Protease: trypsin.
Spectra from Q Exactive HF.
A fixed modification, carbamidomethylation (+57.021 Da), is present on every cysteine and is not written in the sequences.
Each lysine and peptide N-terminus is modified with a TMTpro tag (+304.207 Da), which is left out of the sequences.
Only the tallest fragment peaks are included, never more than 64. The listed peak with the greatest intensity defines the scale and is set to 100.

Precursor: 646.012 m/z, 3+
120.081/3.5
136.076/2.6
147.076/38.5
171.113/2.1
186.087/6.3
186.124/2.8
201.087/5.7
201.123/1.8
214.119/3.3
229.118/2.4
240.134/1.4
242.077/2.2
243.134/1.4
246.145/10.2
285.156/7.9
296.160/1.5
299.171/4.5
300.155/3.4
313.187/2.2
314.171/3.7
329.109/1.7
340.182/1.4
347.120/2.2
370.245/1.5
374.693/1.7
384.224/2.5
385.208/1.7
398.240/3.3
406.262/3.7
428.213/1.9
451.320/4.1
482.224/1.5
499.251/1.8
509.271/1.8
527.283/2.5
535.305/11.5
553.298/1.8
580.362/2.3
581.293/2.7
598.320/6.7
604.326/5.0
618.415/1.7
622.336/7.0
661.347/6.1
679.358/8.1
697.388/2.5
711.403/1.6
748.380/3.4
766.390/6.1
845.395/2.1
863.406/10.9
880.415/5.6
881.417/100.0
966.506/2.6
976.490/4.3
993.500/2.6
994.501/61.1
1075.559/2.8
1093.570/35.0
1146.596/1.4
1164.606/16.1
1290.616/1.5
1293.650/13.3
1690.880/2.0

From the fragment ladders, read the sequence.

Neutral precursor mass: 1935.014 Da, from m/z 646.012 at charge 3+.

Beginning at a proton (1.007), read the b ions from the N-terminus:
b1 406.262: +405.255 = T with the terminal +304.21
b2 535.305: +129.043 = E
b3 622.336: +87.031 = S
b4 679.358: +57.022 = G
b5 766.390: +87.032 = S
b6 881.417: +115.027 = D
b7 994.501: +113.084 = L/I
b8 1093.570: +99.069 = V
b9 1164.606: +71.036 = A
b10 1293.650: +129.044 = E
b? 1690.880: +397.230 = a gap of unknown composition
Step from the last b ion to MH+ less water: 227.13 = a gap that may be A + R, or L/I + N, or Q + V (this step gives no order)

What the steps support is TESGSDLVAE{397.230}{227.13}; they leave the rest open. L is written for L/I.

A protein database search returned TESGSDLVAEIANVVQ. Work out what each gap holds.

- IANV: calculated 397.233, observed 397.230
- VQ: calculated 227.127, observed 227.13
The peptide's calculated mass is 1935.012 Da.

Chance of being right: 99%
Ions assigned:
881.417  b6
994.501  b7
147.076  y1
1093.570  b8
1164.606  b9
1293.650  b10
535.305  b2
863.406  b6-18
246.145  y2
679.358  b4
285.156  int. ANV
622.336  b3
186.087  int. AN
661.347  b4-18
766.390  b5
201.087  int. AE
604.326  b3-18
299.171  int. IAN
976.490  b7-18
314.171  int. AEI
406.262  b1
300.155  int. VAE
748.380  b5-18
214.119  int. NV
398.240  int. IANV
186.124  int. NV-28
1075.559  b8-18
966.506  a7
384.224  int. ANVV
229.118  y2-17
347.120  int. SGSD
313.187  int. NVV
171.113  int. VA
1690.880  b14
428.213  int. EIAN
385.208  int. AEIA
296.160  int. AEI-18
243.134  int. EI
1146.596  b9-18